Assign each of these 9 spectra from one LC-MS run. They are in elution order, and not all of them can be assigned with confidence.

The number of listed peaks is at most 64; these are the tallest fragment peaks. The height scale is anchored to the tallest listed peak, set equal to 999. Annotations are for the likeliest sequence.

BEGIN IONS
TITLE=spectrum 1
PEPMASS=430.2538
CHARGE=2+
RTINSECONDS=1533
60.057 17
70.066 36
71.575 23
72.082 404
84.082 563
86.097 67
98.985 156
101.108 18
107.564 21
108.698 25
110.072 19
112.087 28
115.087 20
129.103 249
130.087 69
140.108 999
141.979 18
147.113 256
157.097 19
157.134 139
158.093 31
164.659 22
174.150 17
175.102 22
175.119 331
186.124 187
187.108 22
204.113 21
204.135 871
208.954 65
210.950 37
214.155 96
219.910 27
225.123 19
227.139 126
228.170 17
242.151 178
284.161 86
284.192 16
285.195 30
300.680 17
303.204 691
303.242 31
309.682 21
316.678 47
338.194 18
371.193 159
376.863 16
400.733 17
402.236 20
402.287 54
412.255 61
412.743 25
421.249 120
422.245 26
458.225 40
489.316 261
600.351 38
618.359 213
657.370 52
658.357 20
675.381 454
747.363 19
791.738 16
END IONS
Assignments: 84.082 (imm. K-NH3); 675.381 (y(6)); 72.082 (imm. V); 175.119 (y(1)); 489.316 (y(4)); 618.359 (y(5)); 242.151 (b(2)); 371.193 (b(3)); 157.134 (a(1)); 421.249 (precursor-H2O 2+); 214.155 (a(2)); 402.287 (y(3)); 657.370 (y(6)-H2O); 458.225 (b(4)); 600.351 (y(5)-H2O); 158.093 (y(1)-NH3); 112.087 (imm. R-NH3); 309.682 (y(5) 2+); 658.357 (y(6)-NH3); 225.123 (b(2)-NH3); 338.194 (y(6) 2+); 101.108 (imm. K); 300.680 (y(5)-H2O 2+)
Candidate: K(+56.03)GESVKR
Certainty: 85%
Also possible: n/a
Theoretical neutral mass: 858.4923 Da | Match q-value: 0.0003

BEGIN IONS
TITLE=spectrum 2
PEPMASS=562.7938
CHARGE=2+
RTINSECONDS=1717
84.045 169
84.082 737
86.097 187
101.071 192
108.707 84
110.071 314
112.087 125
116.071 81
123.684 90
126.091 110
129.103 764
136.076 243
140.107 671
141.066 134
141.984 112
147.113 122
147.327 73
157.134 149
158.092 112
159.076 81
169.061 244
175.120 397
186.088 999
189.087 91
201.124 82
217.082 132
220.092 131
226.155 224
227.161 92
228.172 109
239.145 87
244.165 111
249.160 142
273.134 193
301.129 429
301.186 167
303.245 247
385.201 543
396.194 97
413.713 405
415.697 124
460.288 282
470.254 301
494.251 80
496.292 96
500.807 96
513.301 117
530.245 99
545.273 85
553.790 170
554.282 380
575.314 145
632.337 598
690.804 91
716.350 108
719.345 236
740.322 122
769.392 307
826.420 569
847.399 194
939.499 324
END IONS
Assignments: 186.088 (b(2)); 632.337 (y(5)); 826.420 (y(7)); 385.201 (y(6) 2+); 413.713 (y(7) 2+); 175.120 (y(1)); 554.282 (precursor-NH3 2+); 939.499 (y(8)); 110.071 (imm. H); 769.392 (y(6)); 470.254 (y(8) 2+); 460.288 (y(3)); 169.061 (b(2)-NH3); 101.071 (imm. Q); 86.097 (imm. L/I); 553.790 (precursor-H2O 2+); 84.045 (imm. Q-NH3); 575.314 (y(4)); 217.082 (int. DT); 112.087 (imm. R-NH3); 158.092 (a(2)); 189.087 (int. DT-CO)
Candidate: GQLGHGDTK(+56.03)R
Certainty: 85%
Also possible: n/a
Theoretical neutral mass: 1123.5734 Da | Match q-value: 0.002

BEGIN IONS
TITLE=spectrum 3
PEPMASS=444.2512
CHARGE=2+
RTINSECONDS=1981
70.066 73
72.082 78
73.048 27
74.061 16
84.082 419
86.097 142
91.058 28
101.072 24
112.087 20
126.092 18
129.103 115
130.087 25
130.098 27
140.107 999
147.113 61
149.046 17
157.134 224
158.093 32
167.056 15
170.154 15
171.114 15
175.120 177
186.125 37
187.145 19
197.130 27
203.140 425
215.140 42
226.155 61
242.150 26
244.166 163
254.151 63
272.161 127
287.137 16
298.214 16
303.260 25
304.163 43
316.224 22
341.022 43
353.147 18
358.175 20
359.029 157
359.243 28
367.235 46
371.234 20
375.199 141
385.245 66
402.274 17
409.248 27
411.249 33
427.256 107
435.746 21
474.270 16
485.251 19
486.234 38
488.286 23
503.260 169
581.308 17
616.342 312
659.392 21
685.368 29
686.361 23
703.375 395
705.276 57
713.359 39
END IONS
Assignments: 703.375 (y(6)); 616.342 (y(5)); 157.134 (a(1)); 175.120 (y(1)); 503.260 (y(4)); 244.166 (a(2)); 86.097 (imm. L/I); 375.199 (y(3)); 272.161 (b(2)); 385.245 (b(3)); 254.151 (b(2)-H2O); 367.235 (b(3)-H2O); 304.163 (y(2)); 486.234 (y(4)-NH3); 158.093 (y(1)-NH3); 685.368 (y(6)-H2O); 242.150 (int. LQ); 101.072 (imm. Q); 358.175 (y(3)-NH3); 112.087 (imm. R-NH3); 485.251 (y(4)-H2O); 287.137 (y(2)-NH3)
Candidate: K(+56.03)SLQAER
Certainty: 85%
Also possible: n/a
Theoretical neutral mass: 886.4872 Da | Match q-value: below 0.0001

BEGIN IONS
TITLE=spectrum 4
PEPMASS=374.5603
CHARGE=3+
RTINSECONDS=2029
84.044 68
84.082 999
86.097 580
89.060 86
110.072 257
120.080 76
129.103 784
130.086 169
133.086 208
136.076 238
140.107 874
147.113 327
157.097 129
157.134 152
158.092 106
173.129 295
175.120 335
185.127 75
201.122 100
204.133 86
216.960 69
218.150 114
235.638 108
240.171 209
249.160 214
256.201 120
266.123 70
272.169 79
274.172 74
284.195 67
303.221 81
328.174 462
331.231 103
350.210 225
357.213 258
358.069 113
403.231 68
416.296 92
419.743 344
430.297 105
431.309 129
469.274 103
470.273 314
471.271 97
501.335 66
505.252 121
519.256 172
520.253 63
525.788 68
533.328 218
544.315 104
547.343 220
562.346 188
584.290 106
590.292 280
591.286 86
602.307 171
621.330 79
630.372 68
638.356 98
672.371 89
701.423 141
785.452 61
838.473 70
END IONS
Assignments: 84.082 (imm. K-NH3); 129.103 (y(1)-H2O); 419.743 (y(7) 2+); 147.113 (y(1)); 110.072 (imm. H); 130.086 (y(1)-NH3); 157.134 (a(1)); 701.423 (y(6)); 256.201 (a(2)); 218.150 (y(2)); 469.274 (y(8) 2+); 201.122 (y(2)-NH3); 621.330 (b(5)); 838.473 (y(7)); 403.231 (b(6) 2+); 630.372 (y(5)); 84.044 (imm. E-H2O); 284.195 (b(2)); 501.335 (y(4))
Candidate: K(+56.03)VHAEK(+56.03)VAK
Certainty: 70%
Also possible: (+56.03)-KVHAEK(+56.03)VAK 20%
The fragments leave the site open.

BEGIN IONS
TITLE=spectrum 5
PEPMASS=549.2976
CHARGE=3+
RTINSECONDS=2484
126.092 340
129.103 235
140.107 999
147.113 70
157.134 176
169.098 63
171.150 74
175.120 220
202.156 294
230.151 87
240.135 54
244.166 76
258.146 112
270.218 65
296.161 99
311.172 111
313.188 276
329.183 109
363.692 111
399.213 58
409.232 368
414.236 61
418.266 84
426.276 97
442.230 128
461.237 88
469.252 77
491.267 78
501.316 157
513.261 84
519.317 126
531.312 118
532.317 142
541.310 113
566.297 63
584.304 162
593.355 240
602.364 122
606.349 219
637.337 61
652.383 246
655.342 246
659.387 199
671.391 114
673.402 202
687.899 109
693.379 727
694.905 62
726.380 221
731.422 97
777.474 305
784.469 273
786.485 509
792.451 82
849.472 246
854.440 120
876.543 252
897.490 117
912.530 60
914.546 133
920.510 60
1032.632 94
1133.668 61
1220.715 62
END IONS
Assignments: 693.379 (y(6)); 849.472 (y(8)); 655.342 (b(8)); 129.103 (y(1)-H2O); 726.380 (b(9)); 606.349 (y(5)); 584.304 (b(7)); 442.230 (b(5)); 519.317 (y(4)); 854.440 (b(11)); 513.261 (b(6)); 418.266 (y(3)); 792.451 (y(7)); 147.113 (y(1)); 169.098 (b(2)); 566.297 (b(7)-H2O); 637.337 (b(8)-H2O); 414.236 (a(5)); 920.510 (y(9))
Candidate: APTTAAAAAAGVSSTK(+56.03)SK
Certainty: 90%
Also possible: n/a
Theoretical neutral mass: 1644.8683 Da | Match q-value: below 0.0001

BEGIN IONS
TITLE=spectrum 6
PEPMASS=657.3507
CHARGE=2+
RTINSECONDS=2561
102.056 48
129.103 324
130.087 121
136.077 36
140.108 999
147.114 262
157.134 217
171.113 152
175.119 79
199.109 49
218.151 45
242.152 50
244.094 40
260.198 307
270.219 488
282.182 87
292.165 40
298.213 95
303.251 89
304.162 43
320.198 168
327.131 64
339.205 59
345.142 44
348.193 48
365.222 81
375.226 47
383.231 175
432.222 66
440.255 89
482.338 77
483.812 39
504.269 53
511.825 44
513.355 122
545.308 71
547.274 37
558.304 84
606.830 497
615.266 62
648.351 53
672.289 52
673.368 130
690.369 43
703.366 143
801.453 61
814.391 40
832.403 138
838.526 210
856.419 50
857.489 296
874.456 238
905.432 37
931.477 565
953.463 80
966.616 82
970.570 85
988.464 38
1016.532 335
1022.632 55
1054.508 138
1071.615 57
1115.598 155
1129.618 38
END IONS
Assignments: 931.477 (y(9)); 606.830 (y(11) 2+); 129.103 (y(1)-H2O); 260.198 (y(2)); 147.114 (y(1)); 874.456 (y(8)); 383.231 (b(3)); 1115.598 (y(10)); 171.113 (a(2)); 1054.508 (b(10)); 130.087 (y(1)-NH3); 440.255 (b(4)); 558.304 (y(10) 2+); 365.222 (b(3)-H2O); 615.266 (int. PSSVED); 339.205 (int. PK(+56.03)G); 648.351 (precursor-H2O 2+); 504.269 (y(4)); 199.109 (b(2)); 102.056 (imm. E); 375.226 (y(3)); 304.162 (b(6)-NH3 2+); 690.369 (y(6))
Candidate: TPK(+56.03)GPSSVEDIK
Certainty: 90%
Also possible: n/a
Theoretical neutral mass: 1312.6874 Da | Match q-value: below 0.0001

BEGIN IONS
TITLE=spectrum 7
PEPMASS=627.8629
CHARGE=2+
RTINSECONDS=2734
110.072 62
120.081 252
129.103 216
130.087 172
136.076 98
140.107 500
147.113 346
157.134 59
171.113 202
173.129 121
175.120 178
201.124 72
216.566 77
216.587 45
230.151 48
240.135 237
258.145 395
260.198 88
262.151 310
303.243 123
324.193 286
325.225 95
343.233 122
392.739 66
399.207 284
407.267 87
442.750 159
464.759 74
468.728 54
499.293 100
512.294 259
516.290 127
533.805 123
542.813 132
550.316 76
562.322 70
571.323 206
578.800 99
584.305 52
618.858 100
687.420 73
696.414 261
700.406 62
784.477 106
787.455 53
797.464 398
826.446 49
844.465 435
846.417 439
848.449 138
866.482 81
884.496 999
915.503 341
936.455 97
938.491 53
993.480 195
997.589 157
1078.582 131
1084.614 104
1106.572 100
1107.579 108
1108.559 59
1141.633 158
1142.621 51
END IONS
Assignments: 884.496 (y(7)); 797.464 (y(6)); 258.145 (b(3)); 262.151 (y(2)); 399.207 (y(3)); 696.414 (y(5)); 512.294 (y(4)); 240.135 (b(3)-H2O); 571.323 (y(10) 2+); 171.113 (b(2)); 175.120 (y(1)); 442.750 (y(7) 2+); 1141.633 (y(10)); 997.589 (y(8)); 542.813 (y(9) 2+); 533.805 (y(9)-H2O 2+); 173.129 (int. SL-CO); 1084.614 (y(9)); 618.858 (precursor-H2O 2+); 499.293 (y(8) 2+); 866.482 (y(7)-H2O); 201.124 (int. SL); 562.322 (y(10)-H2O 2+); 110.072 (imm. H); 230.151 (a(3))
Candidate: LGSLSTK(+56.03)LHSR
Certainty: 90%
Also possible: n/a
Theoretical neutral mass: 1253.7092 Da | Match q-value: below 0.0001

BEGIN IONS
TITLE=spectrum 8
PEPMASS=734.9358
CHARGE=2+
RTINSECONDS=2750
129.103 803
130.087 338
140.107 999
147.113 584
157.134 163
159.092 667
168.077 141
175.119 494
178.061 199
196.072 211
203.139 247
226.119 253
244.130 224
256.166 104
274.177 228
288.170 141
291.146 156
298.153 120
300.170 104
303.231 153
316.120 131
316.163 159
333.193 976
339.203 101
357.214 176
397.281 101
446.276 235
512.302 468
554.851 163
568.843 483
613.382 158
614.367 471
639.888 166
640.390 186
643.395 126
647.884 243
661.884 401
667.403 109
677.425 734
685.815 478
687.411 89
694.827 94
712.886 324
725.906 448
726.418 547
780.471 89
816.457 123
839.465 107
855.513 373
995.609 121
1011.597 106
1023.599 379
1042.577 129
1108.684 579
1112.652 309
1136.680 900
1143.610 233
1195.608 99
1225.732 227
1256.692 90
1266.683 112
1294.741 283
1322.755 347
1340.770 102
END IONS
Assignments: 333.193 (y(2)); 1136.680 (b(10)); 129.103 (y(1)-H2O); 677.425 (y(11) 2+); 159.092 (imm. W); 147.113 (y(1)); 1108.684 (a(10)); 726.418 (precursor-NH3 2+); 568.843 (b(10) 2+); 614.367 (b(5)); 512.302 (b(9) 2+); 661.884 (b(11) 2+); 1023.599 (b(9)); 855.513 (y(7)); 1322.755 (b(11)); 130.087 (y(1)-NH3); 1112.652 (y(9)); 226.119 (b(2)-H2O); 446.276 (y(3)); 1225.732 (y(10)); 244.130 (b(2)); 357.214 (b(3)); 316.163 (y(2)-NH3); 613.382 (y(10) 2+); 839.465 (b(8)); 1011.597 (y(8)); 256.166 (int. AK(+56.03)); 300.170 (int. LW); 339.203 (b(3)-H2O)
Candidate: DKITRPGAK(+56.03)LWK
Certainty: 90%
Also possible: n/a
Theoretical neutral mass: 1467.8562 Da | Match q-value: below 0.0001

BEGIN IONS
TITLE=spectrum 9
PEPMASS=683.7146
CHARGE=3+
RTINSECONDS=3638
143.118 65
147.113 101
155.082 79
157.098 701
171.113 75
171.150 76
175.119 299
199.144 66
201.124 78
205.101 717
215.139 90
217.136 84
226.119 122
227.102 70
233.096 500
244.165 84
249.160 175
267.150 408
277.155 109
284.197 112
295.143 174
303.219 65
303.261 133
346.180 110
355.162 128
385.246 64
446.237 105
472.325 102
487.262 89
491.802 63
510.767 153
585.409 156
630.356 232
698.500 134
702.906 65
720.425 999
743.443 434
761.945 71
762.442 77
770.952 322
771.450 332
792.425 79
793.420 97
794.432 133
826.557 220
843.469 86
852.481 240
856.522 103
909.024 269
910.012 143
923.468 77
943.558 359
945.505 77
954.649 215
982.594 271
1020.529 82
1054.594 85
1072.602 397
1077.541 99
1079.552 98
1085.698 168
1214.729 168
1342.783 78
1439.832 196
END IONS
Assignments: 720.425 (y(11) 2+); 205.101 (a(2)); 233.096 (b(2)); 771.450 (y(12) 2+ isotope); 770.952 (y(12) 2+); 175.119 (y(1)); 909.024 (y(14) 2+); 852.481 (y(13) 2+); 826.557 (y(6)); 954.649 (y(7)); 1439.832 (y(11)); 249.160 (int. LY-CO); 1085.698 (y(8)); 1214.729 (y(9)); 585.409 (y(4)); 698.500 (y(5)); 355.162 (int. PQE); 226.119 (int. PQ); 346.180 (b(3)); 277.155 (int. LY); 472.325 (y(3)); 843.469 (y(13)-H2O 2+); 1342.783 (y(10)); 762.442 (y(12)-NH3 2+); 761.945 (y(12)-H2O 2+)
Candidate: TMLYTPQEMKQIIK(+56.03)IR
Certainty: 90%
Also possible: n/a
Theoretical neutral mass: 2048.1162 Da | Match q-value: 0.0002

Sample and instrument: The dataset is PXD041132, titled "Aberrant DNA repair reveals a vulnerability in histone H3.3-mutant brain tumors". organism=Homo sapiens. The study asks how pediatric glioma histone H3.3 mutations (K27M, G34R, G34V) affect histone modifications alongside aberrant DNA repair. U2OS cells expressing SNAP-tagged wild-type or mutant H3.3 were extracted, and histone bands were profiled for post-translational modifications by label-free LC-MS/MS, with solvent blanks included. The sample: strain: U2OS; material: cells (histone gel bands from total extract). The peptides result from digestion with trypsin. Instrument and fragmentation method: Q Exactive HF, HCD.